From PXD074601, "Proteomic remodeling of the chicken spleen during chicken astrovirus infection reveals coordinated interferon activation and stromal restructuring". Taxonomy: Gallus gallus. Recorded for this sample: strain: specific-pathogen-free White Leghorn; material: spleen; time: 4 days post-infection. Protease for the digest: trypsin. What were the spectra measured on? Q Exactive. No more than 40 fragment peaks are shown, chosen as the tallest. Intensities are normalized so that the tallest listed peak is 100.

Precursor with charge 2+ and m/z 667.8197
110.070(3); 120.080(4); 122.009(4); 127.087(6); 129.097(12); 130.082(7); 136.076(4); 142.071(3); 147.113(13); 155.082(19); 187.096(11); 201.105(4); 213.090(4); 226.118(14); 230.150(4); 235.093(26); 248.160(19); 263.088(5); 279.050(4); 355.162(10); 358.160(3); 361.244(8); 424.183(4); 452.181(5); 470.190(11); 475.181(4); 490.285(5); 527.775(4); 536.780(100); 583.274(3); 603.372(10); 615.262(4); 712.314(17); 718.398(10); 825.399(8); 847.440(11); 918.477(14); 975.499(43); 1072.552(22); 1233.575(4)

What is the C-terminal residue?
Lysine [K].

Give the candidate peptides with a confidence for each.
LC(mmts)PGAEDLEITK
How sure: 0.99

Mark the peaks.
y1 147.113, y2 248.160, y3 361.244, y4 490.285, y5 603.372, y6 718.398, y7 847.440, y8 918.477, y9 975.499, y10 1072.552, y10^2+ 536.780, b2 263.088, y2-H2O 230.150, y10-H2O^2+ 527.775, b5-H2O 470.190, a2 235.093, int PG-CO 127.087, int PG 155.082, int PGA 226.118, int PGAE 355.162, int EDL 358.160, int PGAEDL 583.274

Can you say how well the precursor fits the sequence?
The error is -0.7 ppm, given a calculated m/z of 667.8202.

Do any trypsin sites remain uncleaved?
The peptide contains none.

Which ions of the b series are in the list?
b2.

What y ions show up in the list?
y1, y2, y3, y4, y5, y6, y7, y8, y9 and y10.